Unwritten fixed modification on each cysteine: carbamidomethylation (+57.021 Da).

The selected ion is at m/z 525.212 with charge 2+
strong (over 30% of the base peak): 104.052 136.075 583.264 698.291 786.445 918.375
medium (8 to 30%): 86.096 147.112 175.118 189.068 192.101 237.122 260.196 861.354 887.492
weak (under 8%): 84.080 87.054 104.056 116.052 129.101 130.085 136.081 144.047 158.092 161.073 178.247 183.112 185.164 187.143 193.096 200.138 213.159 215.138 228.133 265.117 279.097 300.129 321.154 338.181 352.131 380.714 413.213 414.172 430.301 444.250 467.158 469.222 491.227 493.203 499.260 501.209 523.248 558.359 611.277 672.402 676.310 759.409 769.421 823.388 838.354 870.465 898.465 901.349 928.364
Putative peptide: MGYDNMYR (confident, 99%)
Modifications: none
Chemical formula: C44H64N12O14S2
Cleavages seen: 7 of 7
Order not shown by the fragments: none
Peak assignments: y7 (918.38), immonium Y (136.08), immonium M (104.05), y5 (698.29), y4 (583.26), y6 (861.35), b2 (189.07), y1 (175.12), y2 (338.18), y3 (469.22), a2 (161.07), y7-17 (901.35), y2-17 (321.15), b3 (352.13), int. YD (279.10), immonium N (87.05), y1-17 (158.09), b4 (467.16)

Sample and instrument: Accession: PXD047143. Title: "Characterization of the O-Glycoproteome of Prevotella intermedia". The sample derives from Prevotella intermedia ATCC 25611 = DSM 20706. The sample: strain: ATCC 25611. Proteolytic enzyme: trypsin. Source instrument: Orbitrap Fusion Lumos.